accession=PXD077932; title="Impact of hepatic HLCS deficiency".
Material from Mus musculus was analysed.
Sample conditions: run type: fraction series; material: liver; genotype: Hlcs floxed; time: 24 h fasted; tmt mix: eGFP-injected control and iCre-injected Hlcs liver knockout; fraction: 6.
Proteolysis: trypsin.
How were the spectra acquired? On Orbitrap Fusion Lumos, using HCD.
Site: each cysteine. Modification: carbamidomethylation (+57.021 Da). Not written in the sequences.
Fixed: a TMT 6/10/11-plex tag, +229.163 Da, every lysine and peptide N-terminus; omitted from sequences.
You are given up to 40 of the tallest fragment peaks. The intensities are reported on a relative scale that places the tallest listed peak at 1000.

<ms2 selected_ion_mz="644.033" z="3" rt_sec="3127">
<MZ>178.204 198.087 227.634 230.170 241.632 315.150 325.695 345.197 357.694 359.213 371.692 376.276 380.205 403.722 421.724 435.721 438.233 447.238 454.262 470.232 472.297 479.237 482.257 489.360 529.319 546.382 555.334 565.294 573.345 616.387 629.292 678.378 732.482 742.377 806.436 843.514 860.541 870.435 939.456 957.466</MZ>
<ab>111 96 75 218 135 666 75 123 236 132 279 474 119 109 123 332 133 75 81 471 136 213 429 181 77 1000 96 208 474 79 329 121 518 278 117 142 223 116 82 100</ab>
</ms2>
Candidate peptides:
#1 DHM[+15.9949]IQSLQSVGLK	0.99
Molecular formula: C78[13C]8H146N20[15N]2O25S
Theoretical neutral mass: 1929.0759 Da
Taxon: Mus musculus
Annotation: 376.276 y1, 489.360 y2, 546.382 y3, 732.482 y5, 860.541 y6, 345.197 b1, 482.257 b2, 241.632 b2^2, 629.292 b3, 315.150 b3^2, 742.377 b4, 371.692 b4^2, 870.435 b5, 435.721 b5^2, 957.466 b6, 479.237 b6^2, 843.514 y6-NH3, 565.294 b3-CH4SO, 678.378 b4-CH4SO, 806.436 b5-CH4SO, 939.456 b6-H2O, 470.232 b6-H2O^2, 454.262 a2, 230.170 tag ion